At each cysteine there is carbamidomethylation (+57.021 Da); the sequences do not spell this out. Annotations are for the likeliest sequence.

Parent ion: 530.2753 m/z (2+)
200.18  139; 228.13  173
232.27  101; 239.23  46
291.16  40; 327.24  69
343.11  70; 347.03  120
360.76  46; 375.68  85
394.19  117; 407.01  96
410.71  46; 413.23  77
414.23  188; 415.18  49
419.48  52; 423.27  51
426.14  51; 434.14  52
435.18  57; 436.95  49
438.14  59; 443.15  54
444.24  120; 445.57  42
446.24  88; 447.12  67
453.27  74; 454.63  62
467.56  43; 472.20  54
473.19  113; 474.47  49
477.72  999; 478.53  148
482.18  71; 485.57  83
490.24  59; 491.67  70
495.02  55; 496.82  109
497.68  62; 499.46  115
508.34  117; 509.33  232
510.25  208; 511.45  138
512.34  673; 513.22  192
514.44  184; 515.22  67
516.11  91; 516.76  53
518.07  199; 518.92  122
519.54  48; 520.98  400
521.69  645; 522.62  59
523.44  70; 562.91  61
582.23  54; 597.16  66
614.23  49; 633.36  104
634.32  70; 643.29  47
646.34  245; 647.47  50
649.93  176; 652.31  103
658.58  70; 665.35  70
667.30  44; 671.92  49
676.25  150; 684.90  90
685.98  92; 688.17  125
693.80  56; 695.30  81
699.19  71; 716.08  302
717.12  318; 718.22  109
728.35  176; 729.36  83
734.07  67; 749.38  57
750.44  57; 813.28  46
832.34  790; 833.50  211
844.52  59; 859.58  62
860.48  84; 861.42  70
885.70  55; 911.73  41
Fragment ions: 832.34 -> y8 | 521.69 -> precursor-18^2+ | 717.12 -> y7 | 646.34 -> y6 | 509.33 -> b5-18 | 833.50 -> y8 M+1 | 414.23 -> b4 | 228.13 -> b2 | 200.18 -> a2 | 347.03 -> y3 | 473.19 -> y9^2+ | 718.22 -> y7 M+1 | 232.27 -> y2 | 446.24 -> y4 | 695.30 -> b7-18 | 343.11 -> b3 | 597.16 -> b6-17 | 647.47 -> y6 M+1 | 614.23 -> b6 | 415.18 -> b4 M+1
Peptide matches:
#1 NLDALSVDGR	99%
PTMs: none; Calculated mass: 1058.5356 Da; Precursor error: +0.4 ppm; Share of listed intensity explained: 31%; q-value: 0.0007; Protein match: Enoyl reductase (ER) domain-containing protein (KP509_11G084200, A0A8T2TWP8); Location: 294-303; Protein's organism: Ceratopteris richardii; Precursor neutral mass: 1058.536 Da; Order taken from the database: L5-S6, G9-R10

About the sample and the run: The sample was obtained from Ceratopteris richardii. Recorded for this sample: run type: fraction series; material: frond extract; extract: native extract, size exclusion chromatography. Peptides were produced with trypsin as the protease. Spectra were acquired on Orbitrap Fusion. MS2 resolution: low (0.5 m/z tolerance).